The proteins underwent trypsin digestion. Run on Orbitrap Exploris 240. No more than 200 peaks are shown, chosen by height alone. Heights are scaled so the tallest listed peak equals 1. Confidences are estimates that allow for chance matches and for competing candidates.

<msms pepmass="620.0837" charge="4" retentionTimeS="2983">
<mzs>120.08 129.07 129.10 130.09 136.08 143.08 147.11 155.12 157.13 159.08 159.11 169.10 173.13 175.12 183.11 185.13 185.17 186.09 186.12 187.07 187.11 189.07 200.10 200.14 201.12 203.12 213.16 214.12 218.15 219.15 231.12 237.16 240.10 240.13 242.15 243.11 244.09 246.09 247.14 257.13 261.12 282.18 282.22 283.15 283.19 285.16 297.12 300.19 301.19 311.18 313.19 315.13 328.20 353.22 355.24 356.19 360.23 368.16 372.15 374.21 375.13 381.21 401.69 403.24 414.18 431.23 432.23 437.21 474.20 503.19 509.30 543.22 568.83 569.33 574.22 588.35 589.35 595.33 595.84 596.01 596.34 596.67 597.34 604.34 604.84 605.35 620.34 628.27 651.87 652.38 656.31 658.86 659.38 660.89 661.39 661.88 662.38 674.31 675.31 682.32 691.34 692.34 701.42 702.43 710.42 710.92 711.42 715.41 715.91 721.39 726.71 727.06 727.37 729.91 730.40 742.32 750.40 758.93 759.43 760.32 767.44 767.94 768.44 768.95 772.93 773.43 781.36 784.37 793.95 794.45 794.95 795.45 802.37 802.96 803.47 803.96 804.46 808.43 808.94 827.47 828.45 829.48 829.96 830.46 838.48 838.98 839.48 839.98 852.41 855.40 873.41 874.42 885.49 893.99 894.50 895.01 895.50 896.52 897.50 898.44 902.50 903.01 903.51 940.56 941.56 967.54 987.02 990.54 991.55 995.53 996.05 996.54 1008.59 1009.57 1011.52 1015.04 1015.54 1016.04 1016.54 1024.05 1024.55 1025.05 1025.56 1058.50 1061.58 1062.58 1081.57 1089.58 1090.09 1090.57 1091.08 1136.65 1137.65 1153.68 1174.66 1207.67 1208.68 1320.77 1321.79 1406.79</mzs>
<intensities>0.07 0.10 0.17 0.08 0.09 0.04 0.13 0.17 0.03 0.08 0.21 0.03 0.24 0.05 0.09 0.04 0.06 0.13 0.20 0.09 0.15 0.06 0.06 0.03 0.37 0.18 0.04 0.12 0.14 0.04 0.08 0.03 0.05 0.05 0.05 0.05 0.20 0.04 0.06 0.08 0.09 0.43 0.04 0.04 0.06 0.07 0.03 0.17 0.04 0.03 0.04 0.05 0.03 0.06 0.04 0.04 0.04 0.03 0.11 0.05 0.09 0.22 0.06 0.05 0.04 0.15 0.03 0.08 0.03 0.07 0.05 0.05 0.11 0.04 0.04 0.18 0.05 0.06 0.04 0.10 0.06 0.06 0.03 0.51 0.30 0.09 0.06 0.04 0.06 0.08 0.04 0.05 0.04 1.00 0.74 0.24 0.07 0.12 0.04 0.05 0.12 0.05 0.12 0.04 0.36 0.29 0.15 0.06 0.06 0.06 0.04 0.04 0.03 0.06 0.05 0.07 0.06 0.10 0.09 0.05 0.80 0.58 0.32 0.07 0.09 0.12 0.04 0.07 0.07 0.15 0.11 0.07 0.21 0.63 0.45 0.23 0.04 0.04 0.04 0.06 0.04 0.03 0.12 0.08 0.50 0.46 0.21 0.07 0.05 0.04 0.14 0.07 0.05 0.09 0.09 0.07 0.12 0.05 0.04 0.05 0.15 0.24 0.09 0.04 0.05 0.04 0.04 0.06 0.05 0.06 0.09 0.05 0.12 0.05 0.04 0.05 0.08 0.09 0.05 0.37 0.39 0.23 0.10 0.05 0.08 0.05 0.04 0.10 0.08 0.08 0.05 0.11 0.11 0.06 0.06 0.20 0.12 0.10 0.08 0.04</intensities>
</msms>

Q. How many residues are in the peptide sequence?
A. A total of 23 residues.

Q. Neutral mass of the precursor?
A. 2476.306 Da; that is (m/z − 1.00728) times 4.

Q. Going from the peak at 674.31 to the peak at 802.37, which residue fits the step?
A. The separation is 128.06, consistent with glutamine (Q) at residue mass 128.06.

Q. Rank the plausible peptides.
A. ISVMGGEQAANVLAQITREKYAK (confidence 0.99)

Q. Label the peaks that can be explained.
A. 660.89 (y11 2+), 767.44 (y13 2+), 661.39 (y11 2+ isotope), 802.96 (y14 2+), 767.94 (y13 2+ isotope), 604.34 (y10 2+), 838.48 (y15 2+), 838.98 (y15 2+ isotope), 803.47 (y14 2+ isotope), 282.18 (b3-H2O), 1024.55 (y19 2+ isotope), 201.12 (b2), 1024.05 (y19 2+), 710.42 (y12 2+), 768.44 (y13 2+ 2nd isotope), 604.84 (y10 2+ isotope), 710.92 (y12 2+ isotope), 661.88 (y11 2+ 2nd isotope), 173.13 (a2), 1025.05 (y19 2+ 2nd isotope), 381.21 (y3), 159.11 (SV-CO internal), 839.48 (y15 2+ 2nd isotope), 802.37 (b8), 1207.67 (y10), 186.12 (NV-CO internal), 244.09 (GGE internal), 203.12 (VM-CO internal), 300.19 (b3), 129.10 (y1-H2O), 187.11 (SV internal), 711.42 (y12 2+ 2nd isotope), 794.45 (y6), 431.23 (b4), 902.50 (y16 2+), 218.15 (y2), 873.41 (b9), 186.09 (AN internal), 147.11 (y1), 895.50 (y7), 829.96 (y15-NH3 2+), 674.31 (b7), 1208.68 (y10 isotope), 701.42 (y12-H2O 2+), 214.12 (NV internal), 1008.59 (y8), 372.15 (GGEQ internal), 1136.65 (y9), 1137.65 (y9 isotope), 568.83 (y9 2+), 1320.77 (y11), 758.93 (y13-NH3 2+), 1089.58 (y20 2+), 1025.56 (y19 2+ 3rd isotope), 1016.04 (y19-NH3 2+ isotope), 893.99 (y16-NH3 2+), 605.35 (y10 2+ 2nd isotope), 375.13 (MGGE internal), 187.07 (GE internal), 136.08 (imm. Y), 759.43 (y13-NH3 2+ isotope), 183.11 (b2-H2O), 1015.54 (y19-NH3 2+), 231.12 (VM internal), 830.46 (y15-NH3 2+ isotope), 257.13 (AAN internal), 652.38 (y11-NH3 2+), 130.09 (y1-NH3), 159.08 (GE-CO internal), 874.42 (b9 isotope), 662.38 (y11 2+ 3rd isotope), 784.37 (b8-H2O), 768.95 (y13 2+ 3rd isotope), 285.16 (ANV internal), 793.95 (y14-H2O 2+), 839.98 (y15 2+ 3rd isotope), 795.45 (y6 isotope), 995.53 (y18 2+), 283.19 (b3-H2O isotope), 651.87 (y11-H2O 2+), 189.07 (MG internal), 200.10 (QA internal), 595.33 (y10-H2O 2+), 185.17 (VL-CO internal), 403.24 (y10 3+), 509.30 (y4), 1058.50 (b11), 242.15 (QI internal), 315.13 (GEQ internal), 1016.54 (y19-NH3 2+ 2nd isotope), 1015.04 (y19-H2O 2+), 185.13 (LA internal), 246.09 (MGG internal), 313.19 (LAQ internal), 855.40 (b9-H2O), 356.19 (AANV internal), 219.15 (y2 isotope), 656.31 (b7-H2O), 569.33 (y9 2+ isotope), 595.84 (y10-H2O 2+ isotope), 213.16 (VL internal), 143.08 (AA internal), 675.31 (b7 isotope), 726.71 (y20 3+), 987.02 (y18-NH3 2+), 432.23 (b4 isotope), 157.13 (LA-CO internal), 200.14 (y2-H2O), 169.10 (SV-H2O internal), 829.48 (y15-H2O 2+)